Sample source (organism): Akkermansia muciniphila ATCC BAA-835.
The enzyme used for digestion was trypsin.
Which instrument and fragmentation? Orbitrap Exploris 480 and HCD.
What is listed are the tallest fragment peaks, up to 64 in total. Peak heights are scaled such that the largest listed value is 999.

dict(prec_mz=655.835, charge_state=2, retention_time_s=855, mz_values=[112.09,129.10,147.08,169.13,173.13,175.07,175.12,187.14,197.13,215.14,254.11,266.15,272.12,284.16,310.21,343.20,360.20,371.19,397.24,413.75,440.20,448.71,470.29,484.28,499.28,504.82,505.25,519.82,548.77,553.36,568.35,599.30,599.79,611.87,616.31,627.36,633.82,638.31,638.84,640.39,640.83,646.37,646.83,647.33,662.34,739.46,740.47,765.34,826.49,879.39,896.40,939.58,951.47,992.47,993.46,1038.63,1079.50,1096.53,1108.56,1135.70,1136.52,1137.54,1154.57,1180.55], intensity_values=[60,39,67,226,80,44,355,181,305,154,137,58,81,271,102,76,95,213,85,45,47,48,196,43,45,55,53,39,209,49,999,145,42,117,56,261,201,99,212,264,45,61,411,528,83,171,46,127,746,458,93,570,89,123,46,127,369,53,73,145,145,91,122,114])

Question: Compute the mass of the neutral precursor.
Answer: Neutral mass = 2 × (m/z − 1.00728) = 1309.655 Da.

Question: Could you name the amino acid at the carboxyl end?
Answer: R, that is, arginine.

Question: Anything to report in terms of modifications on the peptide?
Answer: No, nothing to report.

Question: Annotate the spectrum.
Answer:
mz,ion
647.33,prec-NH3++
879.39,y7-NH3+
646.83,prec-H2O++
1079.50,y9-NH3+
175.12,y1+
197.13,b2-H2O+
284.16,b3-H2O+
548.77,y9++
187.14,a2+
215.14,b2+
599.30,y10++
765.34,y6-NH3+
992.47,y8-NH3+
1180.55,y10-NH3+
360.20,y3+
951.47,b8+
397.24,b4-H2O+
662.34,y5-NH3+
112.09,immonium R-NH3
1096.53,y9+
505.25,y8++
448.71,y7++
440.20,y7-NH3++
499.28,y4-NH3+

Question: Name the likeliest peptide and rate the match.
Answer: {"LTSINCYRGQR": 0.99}
Looks chimeric with: SSPVISVSHLKR, charge 2, m/z 655.38; its peaks: b2+ 175.07, b3+ 272.12, b4+ 371.19, b5+ 484.28, y4+ 553.36, y5+ 640.39, y6+ 739.46, y7+ 826.49, y8+ 939.58, y9+ 1038.63, y10+ 1135.70